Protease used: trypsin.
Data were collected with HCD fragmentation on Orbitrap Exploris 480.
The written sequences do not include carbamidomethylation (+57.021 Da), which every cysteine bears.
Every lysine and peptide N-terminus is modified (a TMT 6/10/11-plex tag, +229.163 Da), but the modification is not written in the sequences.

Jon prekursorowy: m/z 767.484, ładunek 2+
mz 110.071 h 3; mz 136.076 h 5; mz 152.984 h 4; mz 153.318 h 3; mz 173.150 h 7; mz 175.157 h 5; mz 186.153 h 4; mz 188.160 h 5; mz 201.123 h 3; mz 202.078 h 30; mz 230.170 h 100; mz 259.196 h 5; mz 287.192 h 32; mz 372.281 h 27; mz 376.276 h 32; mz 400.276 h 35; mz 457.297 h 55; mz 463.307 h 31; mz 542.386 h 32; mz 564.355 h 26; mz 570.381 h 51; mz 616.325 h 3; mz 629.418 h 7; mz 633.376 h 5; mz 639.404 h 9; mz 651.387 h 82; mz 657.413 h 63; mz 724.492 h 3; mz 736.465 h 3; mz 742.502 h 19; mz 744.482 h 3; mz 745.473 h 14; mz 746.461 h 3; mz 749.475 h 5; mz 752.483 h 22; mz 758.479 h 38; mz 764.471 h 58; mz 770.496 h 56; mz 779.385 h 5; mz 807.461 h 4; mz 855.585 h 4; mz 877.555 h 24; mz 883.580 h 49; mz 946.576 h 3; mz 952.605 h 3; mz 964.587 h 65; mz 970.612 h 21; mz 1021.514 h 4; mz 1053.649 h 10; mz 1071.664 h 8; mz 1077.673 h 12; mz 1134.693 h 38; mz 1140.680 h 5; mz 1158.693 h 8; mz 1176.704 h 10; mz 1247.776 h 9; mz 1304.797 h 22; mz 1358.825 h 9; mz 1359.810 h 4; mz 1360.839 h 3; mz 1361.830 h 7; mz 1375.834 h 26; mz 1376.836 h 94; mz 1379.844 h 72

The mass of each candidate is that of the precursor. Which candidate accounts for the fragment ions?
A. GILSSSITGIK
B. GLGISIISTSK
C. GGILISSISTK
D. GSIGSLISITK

B. Series b and y, matched ions: 6 for A, 20 for B, 12 for C and 4 for D.

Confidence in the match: confident, 99%
Fragment matches:
230.170 intact tag
651.387 y4
964.587 y7
657.413 b5
764.471 y5
770.496 b6
457.297 b3
570.381 b4
883.580 b7
758.479 precursor-H2O++
1134.693 y9
400.276 b2
376.276 y1
287.192 b1
542.386 a4
463.307 y2
372.281 a2
564.355 y3
877.555 y6
752.483 b6-H2O
970.612 b8
742.502 a6
1077.673 y8
1053.649 b9-H2O
1247.776 y10
639.404 b5-H2O
1071.664 b9
1158.693 b10
629.418 a5
259.196 a1
1140.680 b10-H2O
633.376 y4-H2O
855.585 a7
201.123 internal-IS
946.576 y7-H2O
746.461 y5-H2O
952.605 b8-H2O